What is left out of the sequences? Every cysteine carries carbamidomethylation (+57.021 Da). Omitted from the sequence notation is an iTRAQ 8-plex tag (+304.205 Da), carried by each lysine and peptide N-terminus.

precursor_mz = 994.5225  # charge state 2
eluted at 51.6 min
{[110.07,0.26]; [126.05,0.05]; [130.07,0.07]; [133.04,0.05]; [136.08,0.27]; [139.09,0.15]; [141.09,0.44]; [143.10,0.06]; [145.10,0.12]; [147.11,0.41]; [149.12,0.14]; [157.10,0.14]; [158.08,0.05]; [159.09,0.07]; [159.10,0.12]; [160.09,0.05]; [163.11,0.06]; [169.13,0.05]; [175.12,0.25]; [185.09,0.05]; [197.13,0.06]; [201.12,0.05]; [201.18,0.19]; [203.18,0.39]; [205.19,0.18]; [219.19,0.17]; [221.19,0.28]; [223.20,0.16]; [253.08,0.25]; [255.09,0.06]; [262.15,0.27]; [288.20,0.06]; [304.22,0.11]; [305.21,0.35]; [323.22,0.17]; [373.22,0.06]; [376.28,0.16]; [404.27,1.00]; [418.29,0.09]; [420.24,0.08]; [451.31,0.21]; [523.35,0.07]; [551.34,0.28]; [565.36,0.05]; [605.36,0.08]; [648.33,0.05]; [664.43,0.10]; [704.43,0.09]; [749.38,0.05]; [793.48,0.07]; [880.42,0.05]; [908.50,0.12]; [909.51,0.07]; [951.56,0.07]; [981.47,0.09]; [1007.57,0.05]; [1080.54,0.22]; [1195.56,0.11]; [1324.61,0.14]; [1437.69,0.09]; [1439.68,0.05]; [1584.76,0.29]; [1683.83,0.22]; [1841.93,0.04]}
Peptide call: VFIEDVTMTSGIESR, 99%
Mods: only the fixed ones | Chemical formula: C79[13C]7H142N21[15N]O29S | Theoretical neutral mass: 1987.0239 Da | Matched intensity: 26% | Bonds covered: 11 of 14 | Protein match: C-type lectin (C7M84_000901, A0A3R7QW14) | Residues the ladder does not order: S10-E13
Labelled peaks:
- 175.12: y(1)
- 262.15: y(2)
- 376.28: a(1)
- 523.35: a(2)
- 551.34: b(2)
- 648.33: y(6)
- 664.43: b(3)
- 749.38: y(7)
- 793.48: b(4)
- 880.42: y(8)
- 908.50: b(5)
- 981.47: y(9)
- 1007.57: b(6)
- 1080.54: y(10)
- 1195.56: y(11)
- 1324.61: y(12)
- 1437.69: y(13)
- 1584.76: y(14)

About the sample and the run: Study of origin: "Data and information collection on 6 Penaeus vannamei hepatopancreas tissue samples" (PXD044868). Sample: Penaeus vannamei. Conditions of this sample: material: hepatopancreas; treatment: white spot syndrome virus infection; time: 12 h post infection. The sample was digested using trypsin. Source instrument: Q Exactive HF.